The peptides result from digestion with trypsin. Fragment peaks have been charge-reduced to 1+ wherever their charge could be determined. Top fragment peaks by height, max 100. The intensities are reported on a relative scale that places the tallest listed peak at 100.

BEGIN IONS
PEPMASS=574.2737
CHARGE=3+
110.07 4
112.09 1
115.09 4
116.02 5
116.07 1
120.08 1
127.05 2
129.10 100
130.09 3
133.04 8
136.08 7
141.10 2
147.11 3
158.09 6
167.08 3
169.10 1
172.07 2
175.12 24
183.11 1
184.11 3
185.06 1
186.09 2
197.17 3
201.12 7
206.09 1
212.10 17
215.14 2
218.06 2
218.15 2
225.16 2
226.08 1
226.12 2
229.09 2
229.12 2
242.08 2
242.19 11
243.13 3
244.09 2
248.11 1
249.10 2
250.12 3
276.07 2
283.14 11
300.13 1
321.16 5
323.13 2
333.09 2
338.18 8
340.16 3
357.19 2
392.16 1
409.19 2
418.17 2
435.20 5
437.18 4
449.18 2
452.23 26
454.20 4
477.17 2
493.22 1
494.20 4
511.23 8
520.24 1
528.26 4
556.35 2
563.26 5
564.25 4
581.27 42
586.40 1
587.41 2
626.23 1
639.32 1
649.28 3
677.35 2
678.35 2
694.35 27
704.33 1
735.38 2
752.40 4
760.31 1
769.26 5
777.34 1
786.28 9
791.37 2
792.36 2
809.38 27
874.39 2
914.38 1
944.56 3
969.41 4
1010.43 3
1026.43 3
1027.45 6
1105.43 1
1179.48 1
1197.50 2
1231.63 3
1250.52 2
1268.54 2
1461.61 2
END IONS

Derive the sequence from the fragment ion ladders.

With a charge of 3+, the precursor at m/z 574.2737 amounts to 1719.799 Da as a neutral molecule.

Take water plus a proton (19.018) as the start and read the y series from the C-terminus:
y1 175.12: +156.10 = R
y2 338.18: +163.06 = Y
y3 452.23: +114.05 = N
y4 581.27: +129.04 = E
y5 694.35: +113.08 = L/I
y6 809.38: +115.03 = D
y7 969.41: +160.03 = C(+57.02)
y8 1026.43: +57.02 = G
y10 1197.50: +171.07 = maybe G + N; order not shown
y11 1268.54: +71.04 = A
From: last y ion; to: whole peptide (MH+); difference: 452.27 = a gap (residues unknown)

The b series goes from the N-terminus, and its starting value is a proton (1.007):
b2 242.19: +241.18 = maybe K + L/I; order not shown
b ion 752.40: +510.21 = a gap (residues unknown)

Given the precursor mass, the b ion at 242.19 and the y ion at 1268.54 break bonds that are 211.08 apart: maybe N + P; order not shown

Putting the steps together: (241.18 Da)(211.08 Da)A(171.07 Da)GC(+57.02)DLENYR. This is not a full sequence. Leu and Ile weigh the same, so both are written L.

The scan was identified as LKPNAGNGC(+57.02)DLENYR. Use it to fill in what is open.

- LK: calculated 241.179, observed 241.18
- PN: calculated 211.096, observed 211.08
- GN: calculated 171.064, observed 171.07
Whole peptide: calculated 1719.800 Da, measured 1719.799.

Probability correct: 95%
Fragment ions: y1 = 175.12, y2 = 338.18, y3 = 452.23, y4 = 581.27, y5 = 694.35, y6 = 809.38, y7 = 969.41, y8 = 1026.43, y10 = 1197.50, y11 = 1268.54, b2 = 242.19, b8 = 752.40, y1-NH3 = 158.09, y2-NH3 = 321.16, y3-NH3 = 435.20, y4-H2O = 563.26, y4-NH3 = 564.25, y6-H2O = 791.37, y6-NH3 = 792.36, y10-H2O = 1179.48, y11-H2O = 1250.52, y13-H2O = 1461.61, b2-NH3 = 225.16, b8-NH3 = 735.38, b10-NH3 = 1010.43, internal GN = 172.07, internal PN-CO = 184.11, internal NA = 186.09, internal DL-CO = 201.12, internal PN = 212.10, internal LE-CO = 215.14, internal GC(+57.02) = 218.06, internal EN-H2O = 226.08, internal GNG = 229.09, internal DL = 229.12, internal LE = 243.13, internal EN = 244.09, internal C(+57.02)D = 276.07, internal PNA = 283.14, internal AGNG = 300.13, internal GC(+57.02)D = 333.09, internal PNAG = 340.16, internal PNAGN = 454.20, internal PNAGNG = 511.23, internal LENY = 520.24, Imm-R-NH3 = 112.09, Imm-C(cam) = 133.04, Imm-Y = 136.08